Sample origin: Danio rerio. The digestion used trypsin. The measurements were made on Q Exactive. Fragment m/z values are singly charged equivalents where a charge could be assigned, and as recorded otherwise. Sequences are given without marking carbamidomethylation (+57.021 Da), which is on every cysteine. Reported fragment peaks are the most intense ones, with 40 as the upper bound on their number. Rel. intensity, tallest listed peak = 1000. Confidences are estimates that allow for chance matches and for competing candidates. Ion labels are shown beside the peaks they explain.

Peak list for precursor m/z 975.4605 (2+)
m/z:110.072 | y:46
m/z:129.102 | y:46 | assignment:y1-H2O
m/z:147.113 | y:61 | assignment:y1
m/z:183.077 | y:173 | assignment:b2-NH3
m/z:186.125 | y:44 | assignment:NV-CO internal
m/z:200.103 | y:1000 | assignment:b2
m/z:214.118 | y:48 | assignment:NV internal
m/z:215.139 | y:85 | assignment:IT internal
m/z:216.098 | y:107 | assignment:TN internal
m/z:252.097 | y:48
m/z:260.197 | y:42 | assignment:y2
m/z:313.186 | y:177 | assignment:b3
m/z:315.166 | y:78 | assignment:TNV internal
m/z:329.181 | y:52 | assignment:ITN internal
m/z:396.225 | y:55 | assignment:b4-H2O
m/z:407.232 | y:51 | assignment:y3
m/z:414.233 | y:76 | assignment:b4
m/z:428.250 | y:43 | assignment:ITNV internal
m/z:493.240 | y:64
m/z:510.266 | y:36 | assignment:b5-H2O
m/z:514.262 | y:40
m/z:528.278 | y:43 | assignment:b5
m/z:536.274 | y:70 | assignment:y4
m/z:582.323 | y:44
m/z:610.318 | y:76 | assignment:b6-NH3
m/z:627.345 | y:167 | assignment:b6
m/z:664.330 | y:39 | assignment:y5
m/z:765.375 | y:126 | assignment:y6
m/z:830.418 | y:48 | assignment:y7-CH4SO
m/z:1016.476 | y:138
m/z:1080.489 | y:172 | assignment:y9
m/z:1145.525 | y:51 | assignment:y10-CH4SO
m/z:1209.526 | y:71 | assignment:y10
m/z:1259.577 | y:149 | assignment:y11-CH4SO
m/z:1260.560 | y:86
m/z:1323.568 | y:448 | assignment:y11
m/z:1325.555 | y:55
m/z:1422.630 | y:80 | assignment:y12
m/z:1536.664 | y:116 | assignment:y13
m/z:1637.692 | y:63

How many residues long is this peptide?
Number of residues: 17.

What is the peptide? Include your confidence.
- AQITNVNEGEETQEM[Oxidation]LK | 0.99

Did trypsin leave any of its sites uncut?
There are none.

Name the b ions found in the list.
b2, b3, b4, b5 and b6.